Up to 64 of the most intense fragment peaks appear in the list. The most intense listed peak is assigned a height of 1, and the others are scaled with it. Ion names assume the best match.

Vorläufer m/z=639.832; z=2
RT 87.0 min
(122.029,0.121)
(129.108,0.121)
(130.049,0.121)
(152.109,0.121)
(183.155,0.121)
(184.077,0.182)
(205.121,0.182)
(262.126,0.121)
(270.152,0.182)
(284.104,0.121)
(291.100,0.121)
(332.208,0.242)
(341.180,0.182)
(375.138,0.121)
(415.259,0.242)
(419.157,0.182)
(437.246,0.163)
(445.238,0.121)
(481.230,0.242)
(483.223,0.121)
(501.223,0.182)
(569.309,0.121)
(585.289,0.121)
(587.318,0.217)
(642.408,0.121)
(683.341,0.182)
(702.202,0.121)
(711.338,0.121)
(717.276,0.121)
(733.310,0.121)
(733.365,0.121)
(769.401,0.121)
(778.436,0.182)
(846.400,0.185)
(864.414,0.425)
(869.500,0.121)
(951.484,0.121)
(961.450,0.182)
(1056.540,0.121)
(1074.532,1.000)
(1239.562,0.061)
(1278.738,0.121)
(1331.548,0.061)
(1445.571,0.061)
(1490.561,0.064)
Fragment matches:
y2 +VS 205.121
y4 +PI 415.259
y7 +LSY 778.436
b6 501.223
b9 +LSY 864.414
b10 +P 961.450
b11 +I 1074.532
b6-H2O 483.223
b8-H2O 683.341
b9-H2O 846.400
b11-H2O 1056.540
Best candidate: SGGLGELSYPIVS (about even)
Observed mass: 1277.649 Da

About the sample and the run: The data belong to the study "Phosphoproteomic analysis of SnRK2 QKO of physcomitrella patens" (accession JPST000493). Phosphopeptide analysis by LC-MS/MS on a TripleTOF 5600; identification with Mascot and label-free quantification with Skyline. Sample conditions: organism: Physcomitrella patens. Protease for the digest: trypsin. The mass spectrometer used for acquisition was TripleTOF 5600.